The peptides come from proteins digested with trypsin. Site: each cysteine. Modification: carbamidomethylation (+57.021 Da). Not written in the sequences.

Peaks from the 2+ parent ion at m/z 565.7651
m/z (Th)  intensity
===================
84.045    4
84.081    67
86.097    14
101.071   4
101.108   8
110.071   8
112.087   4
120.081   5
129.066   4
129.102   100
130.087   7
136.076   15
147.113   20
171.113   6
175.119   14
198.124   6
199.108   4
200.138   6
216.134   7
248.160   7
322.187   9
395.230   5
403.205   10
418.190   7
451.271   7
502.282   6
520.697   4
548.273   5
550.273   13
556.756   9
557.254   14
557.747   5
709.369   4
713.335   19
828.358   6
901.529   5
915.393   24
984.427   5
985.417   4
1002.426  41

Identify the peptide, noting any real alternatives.
- KSSDYFGNGR, very strong

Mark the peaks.
| m/z | ion |
|---|---|
| 175.119 | y1 |
| 403.205 | y4 |
| 550.273 | y5 |
| 713.335 | y6 |
| 828.358 | y7 |
| 915.393 | y8 |
| 1002.426 | y9 |
| 216.134 | b2 |
| 418.190 | b4 |
| 198.124 | b2-H2O |
| 199.108 | b2-NH3 |
| 101.108 | a1 |
| 556.756 | precursor-H2O^2 |
| 557.254 | precursor-NH3^2 |
| 84.081 | imm(K-NH3) |
| 112.087 | imm(R-NH3) |
| 120.081 | imm(F) |
| 136.076 | imm(Y) |

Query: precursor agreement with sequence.
Using the theoretical m/z of 565.7649, one obtains an error of +0.4 ppm.

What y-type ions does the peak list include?
y1, y4, y5, y6, y7, y8 and y9.